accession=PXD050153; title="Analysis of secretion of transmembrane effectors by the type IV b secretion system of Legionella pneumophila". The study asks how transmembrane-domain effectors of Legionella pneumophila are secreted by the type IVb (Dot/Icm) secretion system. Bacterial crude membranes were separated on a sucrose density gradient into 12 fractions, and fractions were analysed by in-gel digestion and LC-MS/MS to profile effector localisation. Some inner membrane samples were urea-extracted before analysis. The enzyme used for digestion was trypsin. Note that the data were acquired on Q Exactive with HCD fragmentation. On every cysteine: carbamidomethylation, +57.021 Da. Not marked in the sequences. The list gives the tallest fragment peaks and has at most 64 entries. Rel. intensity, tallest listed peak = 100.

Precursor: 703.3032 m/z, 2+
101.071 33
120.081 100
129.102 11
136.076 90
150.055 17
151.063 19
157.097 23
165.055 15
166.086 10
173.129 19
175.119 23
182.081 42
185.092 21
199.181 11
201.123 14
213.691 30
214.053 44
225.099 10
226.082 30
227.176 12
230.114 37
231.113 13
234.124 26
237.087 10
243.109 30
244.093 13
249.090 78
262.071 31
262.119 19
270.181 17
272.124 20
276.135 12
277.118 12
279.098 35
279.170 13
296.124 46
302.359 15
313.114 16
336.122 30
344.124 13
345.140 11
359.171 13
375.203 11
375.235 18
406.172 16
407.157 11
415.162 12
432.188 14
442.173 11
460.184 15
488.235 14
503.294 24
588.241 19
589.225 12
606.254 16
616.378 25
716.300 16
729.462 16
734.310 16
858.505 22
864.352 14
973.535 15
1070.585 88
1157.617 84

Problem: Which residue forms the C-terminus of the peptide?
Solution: Tyrosine [Y].

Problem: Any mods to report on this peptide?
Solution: Nope.

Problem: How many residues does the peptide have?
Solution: The peptide has 11 residues.

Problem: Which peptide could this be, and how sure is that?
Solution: QNSFEQFTQNY
ID confidence: 99%

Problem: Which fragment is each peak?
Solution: 101.071 a1, 120.081 Imm-F, 136.076 Imm-Y, 182.081 y1, 225.099 b2-H2O, 226.082 b2-NH3, 243.109 b2, 279.098 y2-NH3, 296.124 y2, 313.114 b3-NH3, 406.172 y3-H2O, 407.157 y3-NH3, 460.184 b4-NH3, 588.241 b5-H2O, 589.225 b5-NH3, 606.254 b5, 716.300 b6-H2O, 734.310 b6, 864.352 b7-NH3

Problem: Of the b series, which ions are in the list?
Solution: b2, b5 and b6.